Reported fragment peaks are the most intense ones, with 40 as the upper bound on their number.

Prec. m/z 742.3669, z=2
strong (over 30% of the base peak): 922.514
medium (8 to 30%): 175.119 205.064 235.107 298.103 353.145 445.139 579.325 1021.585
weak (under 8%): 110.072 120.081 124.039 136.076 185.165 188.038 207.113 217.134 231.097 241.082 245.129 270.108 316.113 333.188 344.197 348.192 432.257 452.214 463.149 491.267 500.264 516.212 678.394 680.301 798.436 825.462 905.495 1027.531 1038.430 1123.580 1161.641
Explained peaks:
- y1 +R, 175.12
- y3 +GT, 333.19
- y4 +V, 432.26
- y5 +F, 579.33
- y6 +V, 678.39
- y7 +F, 825.46
- y8 +P, 922.51
- y9 +V, 1021.59
- b3 +EEG, 316.11
- b4 +M(+15.99), 463.15
- y8-NH3, 905.50
- y11-CH4SO, 1161.64
- b2-H2O, 241.08
- b3-H2O, 298.10
- b4-H2O, 445.14
- a2, 231.10
- int GM(+15.99), 205.06
- int PF-CO, 217.13
- int PF, 245.13
- int VPF, 344.20
- int PFVF, 491.27
- imm(F), 120.08
Candidates, best first:
* EEGM(+15.99)VPFVFVGTR [almost certain]
PTMs: oxidation on M4
Molecular formula: C67H102N16O20S
Calculated mass: 1482.7177 Da
Precursor error: +1.0 ppm
Bond coverage: 9 of 12
Precursor neutral mass: 1482.719 Da
Order not fixed by the main ion series: E1-G3, G11-T12

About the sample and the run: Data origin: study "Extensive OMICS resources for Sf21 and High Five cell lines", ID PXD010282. The study covers Spodoptera frugiperda and Trichoplusia ni. Conditions of this sample: strain: Sf21; material: cells; extract: tryptic peptides, high pH reversed-phase prefractionated; method: MaxQuant Andromeda peak list, HCD FTMS. Proteolysis was carried out with trypsin. Processing: isotope clusters collapsed and converted to charge 1; other peaks left as measured.